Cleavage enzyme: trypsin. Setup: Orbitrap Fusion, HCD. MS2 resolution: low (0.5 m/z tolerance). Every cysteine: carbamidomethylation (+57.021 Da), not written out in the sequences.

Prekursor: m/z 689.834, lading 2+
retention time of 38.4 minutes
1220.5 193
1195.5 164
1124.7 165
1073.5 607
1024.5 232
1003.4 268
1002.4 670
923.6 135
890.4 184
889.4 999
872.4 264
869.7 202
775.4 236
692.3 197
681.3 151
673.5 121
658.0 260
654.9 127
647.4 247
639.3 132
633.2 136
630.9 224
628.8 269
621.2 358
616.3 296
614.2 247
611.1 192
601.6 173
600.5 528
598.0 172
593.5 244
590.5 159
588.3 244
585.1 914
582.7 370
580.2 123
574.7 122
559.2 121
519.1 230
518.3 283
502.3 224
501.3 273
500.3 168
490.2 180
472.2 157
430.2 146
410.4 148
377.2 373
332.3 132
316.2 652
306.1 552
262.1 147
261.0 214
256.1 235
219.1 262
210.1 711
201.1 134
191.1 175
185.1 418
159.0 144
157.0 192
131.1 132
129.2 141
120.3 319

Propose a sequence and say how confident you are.
SAFALNQEQQDK
Match probability: 99%

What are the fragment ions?
262.1 is y2 | 518.3 is y4 | 647.4 is y5 | 775.4 is y6 | 889.4 is y7 | 1002.4 is y8 | 1073.5 is y9 | 1220.5 is y10 | 611.1 is y10^2+ | 159.0 is b2 | 306.1 is b3 | 377.2 is b4 | 490.2 is b5 | 129.2 is y1-H2O | 500.3 is y4-H2O | 872.4 is y7-NH3 | 472.2 is b5-H2O | 131.1 is a2 | 890.4 is y7 iso1 | 1003.4 is y8 iso1